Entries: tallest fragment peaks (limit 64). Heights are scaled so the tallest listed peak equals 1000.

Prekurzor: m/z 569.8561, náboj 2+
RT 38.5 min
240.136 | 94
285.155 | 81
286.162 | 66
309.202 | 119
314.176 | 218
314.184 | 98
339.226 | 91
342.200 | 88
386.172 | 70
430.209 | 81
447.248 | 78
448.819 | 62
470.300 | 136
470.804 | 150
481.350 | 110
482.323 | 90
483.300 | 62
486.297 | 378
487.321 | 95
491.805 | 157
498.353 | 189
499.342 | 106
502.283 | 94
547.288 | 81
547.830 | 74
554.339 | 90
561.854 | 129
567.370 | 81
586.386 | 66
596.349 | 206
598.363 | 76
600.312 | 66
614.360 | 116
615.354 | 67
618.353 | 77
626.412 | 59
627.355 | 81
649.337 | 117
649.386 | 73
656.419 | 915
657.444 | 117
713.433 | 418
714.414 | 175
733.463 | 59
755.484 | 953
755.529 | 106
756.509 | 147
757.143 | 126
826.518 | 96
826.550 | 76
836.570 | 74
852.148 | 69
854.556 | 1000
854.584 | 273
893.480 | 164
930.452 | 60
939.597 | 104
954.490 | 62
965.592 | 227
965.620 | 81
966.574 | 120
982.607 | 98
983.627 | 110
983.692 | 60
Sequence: [Carbamidomethyl]-VQVVASPLIR 85%
Error: +9.3 ppm
Explained intensity: 39%
Bond coverage: 6 of 9
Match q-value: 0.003
Residues whose order the peaks leave open: P7-R10
Fragment ions:
- 498.353: y4
- 656.419: y6 +AS
- 755.484: y7 +V
- 854.556: y8 +V
- 982.607: y9 +Q
- 491.805: y9^2+
- 285.155: b2 +[Carbamidomethyl]-VQ
- 483.300: b4 +VV
- 554.339: b5 +A
- 567.370: y5-18
- 965.592: y9-17

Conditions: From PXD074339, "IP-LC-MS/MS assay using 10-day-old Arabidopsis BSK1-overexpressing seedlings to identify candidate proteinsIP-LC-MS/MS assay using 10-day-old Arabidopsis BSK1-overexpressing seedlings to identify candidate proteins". Sample organism: Arabidopsis thaliana. Recorded for this sample: material: seedlings; time: 10 days; extract: anti-GFP immunoprecipitation. The proteins had been digested by trypsin. How were the spectra acquired? On timsTOF Pro, using CID.